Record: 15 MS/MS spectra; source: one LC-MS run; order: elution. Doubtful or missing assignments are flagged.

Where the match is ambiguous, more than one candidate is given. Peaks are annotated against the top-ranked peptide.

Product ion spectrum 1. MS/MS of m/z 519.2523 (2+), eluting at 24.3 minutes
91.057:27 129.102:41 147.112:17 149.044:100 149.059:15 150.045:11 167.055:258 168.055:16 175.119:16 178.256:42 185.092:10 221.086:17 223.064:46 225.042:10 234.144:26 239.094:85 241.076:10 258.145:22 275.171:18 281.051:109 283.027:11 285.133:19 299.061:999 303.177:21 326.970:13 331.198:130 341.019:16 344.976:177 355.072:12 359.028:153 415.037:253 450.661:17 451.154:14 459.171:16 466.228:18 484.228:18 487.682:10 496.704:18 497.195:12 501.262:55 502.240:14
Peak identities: none made
Interpretation: no reliable match

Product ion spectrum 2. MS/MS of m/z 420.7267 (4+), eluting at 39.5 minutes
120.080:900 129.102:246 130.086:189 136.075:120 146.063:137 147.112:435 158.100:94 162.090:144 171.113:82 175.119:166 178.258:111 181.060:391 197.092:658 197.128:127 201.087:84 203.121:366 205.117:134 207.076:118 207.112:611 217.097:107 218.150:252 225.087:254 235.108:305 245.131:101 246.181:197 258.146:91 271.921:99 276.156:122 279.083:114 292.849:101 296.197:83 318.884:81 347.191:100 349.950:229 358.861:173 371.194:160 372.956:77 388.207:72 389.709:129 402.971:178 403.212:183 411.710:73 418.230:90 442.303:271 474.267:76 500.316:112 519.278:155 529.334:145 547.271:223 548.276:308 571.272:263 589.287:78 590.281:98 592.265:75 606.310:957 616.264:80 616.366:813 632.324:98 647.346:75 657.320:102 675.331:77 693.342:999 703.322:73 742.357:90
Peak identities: none made
Interpretation: not identified

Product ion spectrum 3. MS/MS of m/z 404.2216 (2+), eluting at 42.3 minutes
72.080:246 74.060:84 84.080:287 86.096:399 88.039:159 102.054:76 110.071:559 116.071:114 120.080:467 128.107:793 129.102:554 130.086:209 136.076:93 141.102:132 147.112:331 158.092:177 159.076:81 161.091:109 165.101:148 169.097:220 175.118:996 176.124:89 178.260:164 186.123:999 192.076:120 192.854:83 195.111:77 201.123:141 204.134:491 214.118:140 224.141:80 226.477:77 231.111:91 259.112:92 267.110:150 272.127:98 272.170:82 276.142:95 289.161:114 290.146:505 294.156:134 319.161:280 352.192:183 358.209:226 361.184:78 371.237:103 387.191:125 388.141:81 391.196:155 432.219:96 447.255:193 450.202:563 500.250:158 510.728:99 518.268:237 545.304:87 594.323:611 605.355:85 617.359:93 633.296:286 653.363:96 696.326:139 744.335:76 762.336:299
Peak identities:
147.112,y1 +K
204.134,y2 +G
319.161,y3 +D
447.255,y4 +K
594.323,y5 +F
214.118,b2 +NV
361.184,b3 +F
129.102,y1-H2O
130.086,y1-NH3
186.123,a2
391.196,int FKD
72.080,V immonium
84.080,K-NH3 immonium
88.039,D immonium
120.080,F immonium
Interpretation: NVFKDGK (prob. 0.75)

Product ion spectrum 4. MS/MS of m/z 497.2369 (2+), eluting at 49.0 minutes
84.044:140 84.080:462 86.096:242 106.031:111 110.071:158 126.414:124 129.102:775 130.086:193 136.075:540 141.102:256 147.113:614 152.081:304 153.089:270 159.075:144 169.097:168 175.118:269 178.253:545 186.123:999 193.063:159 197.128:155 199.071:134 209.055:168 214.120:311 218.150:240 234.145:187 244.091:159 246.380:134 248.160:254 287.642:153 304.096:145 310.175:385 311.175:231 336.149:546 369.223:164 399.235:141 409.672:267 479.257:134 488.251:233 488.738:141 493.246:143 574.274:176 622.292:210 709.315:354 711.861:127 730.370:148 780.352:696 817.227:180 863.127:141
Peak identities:
147.113,y1 +K
248.160,y2 +T
493.246,y4 +MN
622.292,y5 +E
709.315,y6 +S
780.352,y7 +A
214.120,b2 +NV
129.102,y1-H2O
130.086,y1-NH3
186.123,a2
84.044,E-H2O immonium
84.080,K-NH3 immonium
Interpretation: NVASEMNTK (prob. 0.95)
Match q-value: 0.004

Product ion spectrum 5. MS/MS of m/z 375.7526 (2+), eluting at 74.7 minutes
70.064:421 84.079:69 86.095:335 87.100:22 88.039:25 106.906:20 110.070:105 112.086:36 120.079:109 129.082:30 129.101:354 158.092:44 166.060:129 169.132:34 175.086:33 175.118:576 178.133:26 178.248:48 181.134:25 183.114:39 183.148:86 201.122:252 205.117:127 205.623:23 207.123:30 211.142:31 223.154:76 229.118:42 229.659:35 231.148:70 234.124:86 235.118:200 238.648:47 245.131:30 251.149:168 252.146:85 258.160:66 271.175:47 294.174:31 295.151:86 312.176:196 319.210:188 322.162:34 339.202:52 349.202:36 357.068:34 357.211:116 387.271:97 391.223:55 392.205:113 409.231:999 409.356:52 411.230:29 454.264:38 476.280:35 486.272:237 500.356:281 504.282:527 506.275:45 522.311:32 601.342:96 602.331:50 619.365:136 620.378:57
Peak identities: none made
Interpretation: unknown

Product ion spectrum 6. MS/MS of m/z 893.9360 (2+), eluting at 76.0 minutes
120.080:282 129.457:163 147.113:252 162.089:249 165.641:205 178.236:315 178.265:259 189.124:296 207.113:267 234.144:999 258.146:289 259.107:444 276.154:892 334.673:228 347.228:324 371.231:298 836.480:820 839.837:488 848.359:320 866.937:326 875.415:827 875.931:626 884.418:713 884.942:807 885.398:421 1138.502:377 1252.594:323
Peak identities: none made
Interpretation: no reliable match

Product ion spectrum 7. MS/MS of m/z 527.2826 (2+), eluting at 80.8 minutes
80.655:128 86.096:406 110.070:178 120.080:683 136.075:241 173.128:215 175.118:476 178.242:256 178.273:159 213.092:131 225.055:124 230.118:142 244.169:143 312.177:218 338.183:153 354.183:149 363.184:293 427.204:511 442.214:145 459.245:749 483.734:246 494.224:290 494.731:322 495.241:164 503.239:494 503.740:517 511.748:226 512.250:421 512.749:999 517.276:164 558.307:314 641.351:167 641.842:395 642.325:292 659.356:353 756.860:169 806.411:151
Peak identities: none made
Interpretation: no confident match

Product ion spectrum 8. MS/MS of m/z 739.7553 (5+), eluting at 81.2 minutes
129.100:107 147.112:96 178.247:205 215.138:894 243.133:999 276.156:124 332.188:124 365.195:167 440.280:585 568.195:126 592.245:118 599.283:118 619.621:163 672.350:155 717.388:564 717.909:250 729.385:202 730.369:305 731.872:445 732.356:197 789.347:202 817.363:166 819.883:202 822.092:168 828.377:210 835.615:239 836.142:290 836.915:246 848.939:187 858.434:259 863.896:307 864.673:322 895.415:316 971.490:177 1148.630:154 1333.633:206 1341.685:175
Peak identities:
147.112,y1 +K
332.188,y3 +AN
729.385,y7
365.195,y7²⁺
858.434,y8 +E
243.133,b2 +LE
863.896,b15²⁺
819.883,b14-NH3²⁺
215.138,a2
Interpretation: LELGQGQYHSIEHYALHDNIM[+15.9949]EEIEGPKDANK (prob. 0.60)

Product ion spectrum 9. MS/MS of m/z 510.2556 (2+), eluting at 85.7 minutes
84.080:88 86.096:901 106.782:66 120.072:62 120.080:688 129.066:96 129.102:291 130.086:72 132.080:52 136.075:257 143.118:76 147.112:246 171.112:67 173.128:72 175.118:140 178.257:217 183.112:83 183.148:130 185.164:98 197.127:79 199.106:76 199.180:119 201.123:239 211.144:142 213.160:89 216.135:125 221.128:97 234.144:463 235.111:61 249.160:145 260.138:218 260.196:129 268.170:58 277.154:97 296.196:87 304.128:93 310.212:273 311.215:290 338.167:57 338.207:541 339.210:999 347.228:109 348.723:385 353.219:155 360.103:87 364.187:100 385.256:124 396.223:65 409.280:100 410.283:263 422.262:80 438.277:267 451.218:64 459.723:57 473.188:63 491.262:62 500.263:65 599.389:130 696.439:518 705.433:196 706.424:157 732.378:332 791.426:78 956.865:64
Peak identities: none made
Interpretation: no peptide assigned

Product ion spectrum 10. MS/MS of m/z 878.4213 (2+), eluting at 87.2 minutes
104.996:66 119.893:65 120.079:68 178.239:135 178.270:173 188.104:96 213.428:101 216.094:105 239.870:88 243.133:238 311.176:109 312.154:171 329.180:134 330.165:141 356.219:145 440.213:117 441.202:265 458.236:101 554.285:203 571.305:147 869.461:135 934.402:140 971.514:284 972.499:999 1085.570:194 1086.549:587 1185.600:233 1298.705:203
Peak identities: none made
Interpretation: not identified

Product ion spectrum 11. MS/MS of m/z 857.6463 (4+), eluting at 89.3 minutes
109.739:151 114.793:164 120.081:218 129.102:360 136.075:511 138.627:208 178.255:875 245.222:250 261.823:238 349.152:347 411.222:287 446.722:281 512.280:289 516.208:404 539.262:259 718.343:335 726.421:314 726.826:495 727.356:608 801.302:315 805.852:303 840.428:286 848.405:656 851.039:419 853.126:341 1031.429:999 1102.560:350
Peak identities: none made
Interpretation: unidentified

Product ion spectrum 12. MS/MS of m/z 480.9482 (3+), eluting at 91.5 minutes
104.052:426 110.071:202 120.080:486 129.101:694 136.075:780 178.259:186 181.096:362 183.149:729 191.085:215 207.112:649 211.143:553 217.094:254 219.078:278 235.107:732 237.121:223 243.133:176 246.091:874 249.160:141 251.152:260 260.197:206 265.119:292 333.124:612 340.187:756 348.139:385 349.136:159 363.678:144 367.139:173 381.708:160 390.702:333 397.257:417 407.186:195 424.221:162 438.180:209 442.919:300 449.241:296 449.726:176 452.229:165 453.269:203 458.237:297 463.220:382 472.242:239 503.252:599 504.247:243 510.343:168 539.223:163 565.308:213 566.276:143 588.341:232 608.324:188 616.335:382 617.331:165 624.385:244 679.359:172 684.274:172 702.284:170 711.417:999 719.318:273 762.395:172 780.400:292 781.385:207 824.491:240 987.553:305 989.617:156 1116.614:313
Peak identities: none made
Interpretation: none found

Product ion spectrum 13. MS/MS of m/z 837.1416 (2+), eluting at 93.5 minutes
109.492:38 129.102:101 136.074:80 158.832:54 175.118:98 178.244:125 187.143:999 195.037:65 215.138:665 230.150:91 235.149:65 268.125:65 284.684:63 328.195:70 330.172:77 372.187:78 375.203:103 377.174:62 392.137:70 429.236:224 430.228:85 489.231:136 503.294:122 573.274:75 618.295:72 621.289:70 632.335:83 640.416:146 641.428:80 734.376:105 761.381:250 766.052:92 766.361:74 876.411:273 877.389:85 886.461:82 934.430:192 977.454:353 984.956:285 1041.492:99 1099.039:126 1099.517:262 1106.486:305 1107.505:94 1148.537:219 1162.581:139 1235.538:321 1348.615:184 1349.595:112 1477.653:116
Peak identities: none made
Interpretation: no peptide assigned

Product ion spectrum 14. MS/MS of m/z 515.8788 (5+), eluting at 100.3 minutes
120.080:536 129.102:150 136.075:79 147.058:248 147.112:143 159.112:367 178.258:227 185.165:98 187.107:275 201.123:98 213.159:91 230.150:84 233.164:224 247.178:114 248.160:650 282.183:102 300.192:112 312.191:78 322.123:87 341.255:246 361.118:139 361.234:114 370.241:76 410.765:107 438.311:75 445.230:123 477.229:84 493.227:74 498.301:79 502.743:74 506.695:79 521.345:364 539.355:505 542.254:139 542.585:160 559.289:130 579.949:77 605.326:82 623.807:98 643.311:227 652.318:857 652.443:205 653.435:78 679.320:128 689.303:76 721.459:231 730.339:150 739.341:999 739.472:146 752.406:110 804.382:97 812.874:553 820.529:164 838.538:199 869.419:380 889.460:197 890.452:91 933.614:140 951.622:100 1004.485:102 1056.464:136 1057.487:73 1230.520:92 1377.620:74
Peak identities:
147.112,y1 +K
248.160,y2 +T
477.229,y4 +ND
605.326,y5 +K
752.406,y6 +F
889.460,y7 +H
445.230,y7²⁺
1004.485,y8 +D
502.743,y8²⁺
559.289,y9²⁺ +I
623.807,y10²⁺ +E
652.318,y11²⁺ +G
739.341,y12²⁺ +C[+71.0371]
493.227,y12³⁺
812.874,y13²⁺ +F
542.254,y13³⁺
869.419,y14²⁺ +L
579.949,y14³⁺
341.255,b3 +KVL
438.311,b4 +P
539.355,b5 +T
652.443,b6 +L
739.472,b7 +S
370.241,b7²⁺
838.538,b8 +V
951.622,b9 +L
129.102,y1-H2O
230.150,y2-H2O
643.311,y11-H2O²⁺
730.339,y12-H2O²⁺
521.345,b5-H2O
721.459,b7-H2O
361.234,b7-H2O²⁺
820.529,b8-H2O
410.765,b8-H2O²⁺
933.614,b9-H2O
159.112,int SV-CO
185.165,int VL-CO
187.107,int SV
201.123,int LS
213.159,int VL
282.183,int LSV-H2O
300.192,int LSV
312.191,int LPT
322.123,int FC[+71.0371]
361.118,int C[+71.0371]GE
120.080,F immonium
542.585,y13³⁺ isotope
Interpretation: KVLPTLSVLFC[+71.0371]GEIDHFKNDTK (prob. 0.90)

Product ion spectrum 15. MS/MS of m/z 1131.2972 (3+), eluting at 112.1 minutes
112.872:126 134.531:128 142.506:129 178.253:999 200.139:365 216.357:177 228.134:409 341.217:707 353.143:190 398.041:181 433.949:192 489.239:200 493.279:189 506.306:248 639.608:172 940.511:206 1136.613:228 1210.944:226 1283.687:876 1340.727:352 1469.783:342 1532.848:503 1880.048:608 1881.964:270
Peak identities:
506.306,y4
1532.848,y15
1880.048,y18 +PHL
940.511,y18²⁺
1283.687,y24²⁺
1469.783,y28²⁺
228.134,b2 +NI
341.217,b3 +L
200.139,a2
Interpretation: NILITSALPYVNNVPHLGNIIGSVLSADIFAR (prob. 0.60)

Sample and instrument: Sample conditions: organism: Saccharomyces cerevisiae. The protease here was trypsin. Fragmented using HCD.